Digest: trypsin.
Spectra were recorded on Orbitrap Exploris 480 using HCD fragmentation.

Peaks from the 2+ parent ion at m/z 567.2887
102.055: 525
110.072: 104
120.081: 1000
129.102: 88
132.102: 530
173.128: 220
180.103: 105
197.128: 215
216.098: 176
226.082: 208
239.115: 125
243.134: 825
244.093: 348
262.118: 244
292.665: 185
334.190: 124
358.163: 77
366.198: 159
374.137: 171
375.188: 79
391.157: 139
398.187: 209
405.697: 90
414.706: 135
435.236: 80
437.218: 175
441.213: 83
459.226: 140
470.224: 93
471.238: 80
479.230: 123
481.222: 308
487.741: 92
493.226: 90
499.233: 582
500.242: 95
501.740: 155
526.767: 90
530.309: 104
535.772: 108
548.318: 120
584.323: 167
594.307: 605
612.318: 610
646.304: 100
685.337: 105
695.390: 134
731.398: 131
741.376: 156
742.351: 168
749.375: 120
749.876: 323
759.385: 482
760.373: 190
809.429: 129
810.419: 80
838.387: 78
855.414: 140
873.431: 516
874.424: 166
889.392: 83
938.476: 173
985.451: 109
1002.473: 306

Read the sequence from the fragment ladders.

The precursor ion at m/z 567.2887 carries charge 2+, so its neutral mass is 1132.563 Da.

With a proton (1.007) as the starting point, the b ladder from the N-terminus reads:
b(n) 398.187: +397.180 = an open gap
b(n) 499.233: +101.046 = T
b(n) 612.318: +113.085 = L/I
b(n) 759.385: +147.067 = F
b(n) 873.431: +114.046 = N
b(n) 1002.473: +129.042 = E
Gap between the last b ion and the whole peptide (MH+, less water): 113.09 = L/I

These singly charged ions give only part of the sequence: <397.180>TLFNEL. Each L may be isoleucine.

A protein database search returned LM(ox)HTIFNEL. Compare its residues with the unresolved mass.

LM(ox)H weighs 397.178, for the gap of 397.180.
Total: 1132.559 Da calculated, 1132.563 Da from the precursor.

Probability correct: 0.99
Peak annotations: immonium E at 102.055, immonium H at 110.072, immonium F at 120.081, y1 at 132.102, b2-CH4SO at 197.128, int(NE-CO) at 216.098, int(NE-H2O) at 226.082, int(HT) at 239.115, y2-H2O at 243.134, int(NE) at 244.093, int(FN) at 262.118, b3-CH4SO at 334.190, y3-NH3 at 358.163, y3 at 375.188, b3 at 398.187, b4-CH4SO at 435.236, b7++ at 437.218, a4 at 471.238, b4-H2O at 481.222, b8-NH3++ at 493.226, b4 at 499.233, b8++ at 501.740, b5-CH4SO at 548.318, a5 at 584.323, b5-H2O at 594.307, b5 at 612.318, b6-CH4SO at 695.390, b6-H2O at 741.376, b6 at 759.385, b7-CH4SO at 809.429, b7-H2O at 855.414, b7 at 873.431, b8-CH4SO at 938.476, b8-NH3 at 985.451, b8 at 1002.473